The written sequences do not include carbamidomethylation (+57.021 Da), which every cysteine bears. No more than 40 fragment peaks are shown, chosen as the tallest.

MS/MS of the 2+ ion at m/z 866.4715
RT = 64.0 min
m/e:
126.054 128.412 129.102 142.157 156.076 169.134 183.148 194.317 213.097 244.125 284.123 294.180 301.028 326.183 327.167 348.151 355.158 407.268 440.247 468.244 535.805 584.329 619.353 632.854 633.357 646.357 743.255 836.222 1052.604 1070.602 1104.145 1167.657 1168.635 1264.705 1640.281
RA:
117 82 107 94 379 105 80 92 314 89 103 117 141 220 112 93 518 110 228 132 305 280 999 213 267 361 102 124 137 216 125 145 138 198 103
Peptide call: IPEGAPPPPSAVPPVLGH [fairly confident, 90%]
Modifications: none | Elemental formula: C81H126N20O22 | Precursor mass error: -4.1 ppm | Share of listed intensity explained: 70% | Bonds covered: 7 of 17 | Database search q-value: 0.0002 | Protein: Putative Glycosyl transferase, family 39 (NITMOv2_4436, A0A0K2GIN5) | Protein's organism: Nitrospira moscoviensis
Assignments: 156.08: y1, 213.10: y2, 326.18: y3, 619.35: y6, 1070.60: y11, 535.81: y11++, 1167.66: y12, 584.33: y12++, 1264.71: y13, 632.85: y13++, 468.24: b5, 1052.60: y11-H2O, 183.15: a2, 440.25: a5, 284.12: internal PEG, 294.18: internal VPP, 355.16: internal PEGA, 633.36: y13++ iso1

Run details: Sample from Nitrospira moscoviensis. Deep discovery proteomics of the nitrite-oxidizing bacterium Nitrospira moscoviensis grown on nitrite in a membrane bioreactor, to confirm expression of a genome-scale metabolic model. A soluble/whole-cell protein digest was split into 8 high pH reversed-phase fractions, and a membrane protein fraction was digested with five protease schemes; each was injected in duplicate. Sample details: run type: fraction series; strain: M-1; genome: NZ_CP011801.1; material: cells; medium: NOB mineral salts medium with nitrite; setting: membrane bioreactor, steady state; extract: soluble protein fraction, high pH reversed-phase fractionated; fraction: high pH fraction 5. The sample was digested using trypsin. Instrument used: Q Exactive.